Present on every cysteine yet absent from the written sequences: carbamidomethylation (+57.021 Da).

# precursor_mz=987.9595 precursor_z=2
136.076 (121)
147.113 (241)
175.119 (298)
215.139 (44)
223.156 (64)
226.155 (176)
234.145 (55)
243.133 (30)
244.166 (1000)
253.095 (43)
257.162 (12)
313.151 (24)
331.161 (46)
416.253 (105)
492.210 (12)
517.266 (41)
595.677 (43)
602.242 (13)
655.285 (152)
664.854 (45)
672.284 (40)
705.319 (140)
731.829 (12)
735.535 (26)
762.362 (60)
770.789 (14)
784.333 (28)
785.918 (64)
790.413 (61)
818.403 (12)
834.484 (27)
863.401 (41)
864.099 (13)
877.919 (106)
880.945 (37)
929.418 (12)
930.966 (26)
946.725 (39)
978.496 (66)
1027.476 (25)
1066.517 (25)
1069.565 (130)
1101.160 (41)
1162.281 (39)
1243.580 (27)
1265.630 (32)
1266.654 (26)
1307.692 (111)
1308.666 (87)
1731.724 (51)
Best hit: KSDICTIMYTSGTTGDPK (prob. 90%)
Molecular formula: C82H135N21O31S2
Calculated monoisotopic mass: 1973.9074 Da
Precursor error: -1.5 ppm
Intensity explained: 52%
Cleavages seen: 8 of 17
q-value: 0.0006
Peak assignments:
- imm. Y, 136.076
- y_1, 147.113
- internal-TI, 215.139
- y_2-H2O, 226.155
- y_2, 244.166
- b_3-H2O, 313.151
- b_3, 331.161
- y_5, 517.266
- b_6, 705.319
- y_8, 762.362
- a_7, 790.413
- b_7, 818.403
- y_9, 863.401
- b_16, 1731.724

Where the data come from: Species: Arabidopsis thaliana. Conditions of this sample: strain: Col-0; material: roots; treatment: naphthyl acetic acid; dose: 5 µM; time: 3 days after treatment (17 days growth); medium: 0.3x Murashige and Skoog, 1% sucrose, liquid; extract: anti-GFP co-immunoprecipitation of crosslinked microsomes. Protease for the digest: trypsin. Acquisition instrument: Q Exactive.